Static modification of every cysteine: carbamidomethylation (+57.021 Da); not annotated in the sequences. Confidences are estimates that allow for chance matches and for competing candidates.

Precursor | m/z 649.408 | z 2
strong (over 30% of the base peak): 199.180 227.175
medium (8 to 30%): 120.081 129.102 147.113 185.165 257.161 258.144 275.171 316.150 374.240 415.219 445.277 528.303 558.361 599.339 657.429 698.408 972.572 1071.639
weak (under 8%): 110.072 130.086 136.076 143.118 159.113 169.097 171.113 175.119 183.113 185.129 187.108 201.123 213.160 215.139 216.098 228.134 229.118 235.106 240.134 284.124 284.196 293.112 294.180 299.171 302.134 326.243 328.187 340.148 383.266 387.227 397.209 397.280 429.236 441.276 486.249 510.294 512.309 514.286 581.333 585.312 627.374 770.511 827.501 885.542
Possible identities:
  LLVSDLVIAVQK - 99%
Theoretical neutral mass: 1296.8017 Da
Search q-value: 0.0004
Measured neutral mass: 1296.801 Da
Peaks accounted for: y1-H2O = 129.102 | y1-NH3 = 130.086 | int(AV-CO) = 143.118 | y1 = 147.113 | int(VS-CO) = 159.113 | int(VS-H2O) = 169.097 | int(AV) = 171.113 | int(IA) = 185.129 | int(LV-CO) = 185.165 | int(VS) = 187.108 | a2 = 199.180 | int(DL-CO) = 201.123 | int(LV) = 213.160 | b2 = 227.175 | int(VQ) = 228.134 | int(DL) = 229.118 | y2-H2O = 257.161 | y2-NH3 = 258.144 | y2 = 275.171 | int(VSD-H2O) = 284.124 | int(VIA) = 284.196 | int(AVQ) = 299.171 | int(VSD) = 302.134 | int(SDL) = 316.150 | b3 = 326.243 | int(DLV) = 328.187 | y3 = 374.240 | int(VIAV) = 383.266 | int(LVIA) = 397.280 | int(LVSD) = 415.219 | y4 = 445.277 | b5-H2O = 510.294 | b5 = 528.303 | y5 = 558.361 | y6 = 657.429 | y7 = 770.511 | y8 = 885.542 | y9 = 972.572 | y10 = 1071.639

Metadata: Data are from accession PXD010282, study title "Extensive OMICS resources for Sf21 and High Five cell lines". The study covers Spodoptera frugiperda and Trichoplusia ni. Sample conditions: strain: Sf21; material: cells; extract: tryptic peptides, high pH reversed-phase prefractionated; method: MaxQuant Andromeda peak list, HCD FTMS. The digesting enzyme was trypsin. Multiply charged fragments may be listed at their singly charged m/z, since the data were charge-deconvoluted.